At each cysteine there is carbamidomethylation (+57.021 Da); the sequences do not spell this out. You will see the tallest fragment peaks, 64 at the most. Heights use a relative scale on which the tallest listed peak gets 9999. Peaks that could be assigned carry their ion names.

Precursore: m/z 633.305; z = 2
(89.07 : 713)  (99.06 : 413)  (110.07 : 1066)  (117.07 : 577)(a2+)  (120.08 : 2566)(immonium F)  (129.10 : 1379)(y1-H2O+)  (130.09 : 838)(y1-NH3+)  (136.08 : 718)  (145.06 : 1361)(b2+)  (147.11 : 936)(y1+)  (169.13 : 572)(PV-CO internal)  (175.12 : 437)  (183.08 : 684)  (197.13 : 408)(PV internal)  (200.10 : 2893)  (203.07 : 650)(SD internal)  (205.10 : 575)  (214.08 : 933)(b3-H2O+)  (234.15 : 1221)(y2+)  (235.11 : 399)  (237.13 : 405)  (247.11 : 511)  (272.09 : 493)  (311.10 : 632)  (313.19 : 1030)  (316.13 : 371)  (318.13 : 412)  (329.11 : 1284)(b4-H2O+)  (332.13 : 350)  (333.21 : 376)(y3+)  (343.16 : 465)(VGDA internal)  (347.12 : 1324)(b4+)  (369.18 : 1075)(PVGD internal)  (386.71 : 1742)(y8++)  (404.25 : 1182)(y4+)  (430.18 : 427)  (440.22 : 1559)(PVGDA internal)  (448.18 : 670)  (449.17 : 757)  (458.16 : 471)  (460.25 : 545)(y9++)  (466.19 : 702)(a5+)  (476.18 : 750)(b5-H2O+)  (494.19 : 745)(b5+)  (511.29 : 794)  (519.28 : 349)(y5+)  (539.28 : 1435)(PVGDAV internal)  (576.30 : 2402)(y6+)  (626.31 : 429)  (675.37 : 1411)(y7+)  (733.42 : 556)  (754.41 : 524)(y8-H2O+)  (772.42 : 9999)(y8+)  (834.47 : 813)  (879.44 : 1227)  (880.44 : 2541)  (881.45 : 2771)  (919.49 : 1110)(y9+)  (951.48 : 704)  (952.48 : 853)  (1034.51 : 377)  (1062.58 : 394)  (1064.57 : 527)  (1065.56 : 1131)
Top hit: GSSDFPVGDAVSK
P(correct): 99%
Also possible: -
Modifications: none; Matched intensity: 59%; Bond coverage: 10 of 12; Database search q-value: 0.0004; Measured neutral mass: 1264.595 Da

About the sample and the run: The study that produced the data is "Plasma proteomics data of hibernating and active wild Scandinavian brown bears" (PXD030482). Source species: Ursus arctos arctos. Conditions of this sample: material: blood plasma (EDTA); extract: 50K MWCO filter permeate. The peptides come from proteins digested with trypsin. Spectra were acquired by HCD fragmentation; the instrument was Q Exactive HF.